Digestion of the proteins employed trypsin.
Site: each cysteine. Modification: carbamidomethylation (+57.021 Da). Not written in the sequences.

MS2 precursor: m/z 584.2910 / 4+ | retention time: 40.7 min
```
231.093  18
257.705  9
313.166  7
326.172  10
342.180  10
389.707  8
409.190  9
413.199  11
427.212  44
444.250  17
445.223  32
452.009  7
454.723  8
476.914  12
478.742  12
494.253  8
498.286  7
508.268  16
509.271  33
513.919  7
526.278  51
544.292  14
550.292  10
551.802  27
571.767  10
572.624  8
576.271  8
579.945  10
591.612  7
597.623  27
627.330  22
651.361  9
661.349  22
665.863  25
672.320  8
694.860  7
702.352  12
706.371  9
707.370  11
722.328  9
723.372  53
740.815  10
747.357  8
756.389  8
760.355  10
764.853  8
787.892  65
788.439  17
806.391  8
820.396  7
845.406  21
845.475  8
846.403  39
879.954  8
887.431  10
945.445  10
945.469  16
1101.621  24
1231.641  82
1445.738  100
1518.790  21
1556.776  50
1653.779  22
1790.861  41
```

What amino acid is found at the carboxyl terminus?
Residue: lysine (K).

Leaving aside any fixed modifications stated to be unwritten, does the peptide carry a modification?
None.

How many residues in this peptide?
Peptide length = 20 residues.

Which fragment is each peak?
y5 661.349, y9++ 551.802, y10 +E 1231.641, y11++ +V 665.863, y11+++ 444.250, y12 +D 1445.738, y12++ 723.372, y13++ +E 787.892, y14++ +D 845.406, y15 +T 1790.861, y15+++ 597.623, y16++ +V 945.469, b2 +TE 231.093, b4 +IT 445.223, b5 +V 544.292, b7 +TD 760.355, y13-H2O 1556.776, y15-NH3++ 887.431, b3-H2O 326.172, b4-H2O 427.212, b5-H2O 526.278, b6-H2O 627.330

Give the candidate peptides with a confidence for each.
* TEITVTDEDVEAELKKEQEK, 99%

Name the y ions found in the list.
y5, y9, y10, y11, y12, y13, y14, y15 and y16.

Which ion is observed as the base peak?
m/z 1445.738 is assigned as y12, that is, the last 12 residues (DVEAELKKEQEK), charge 1+.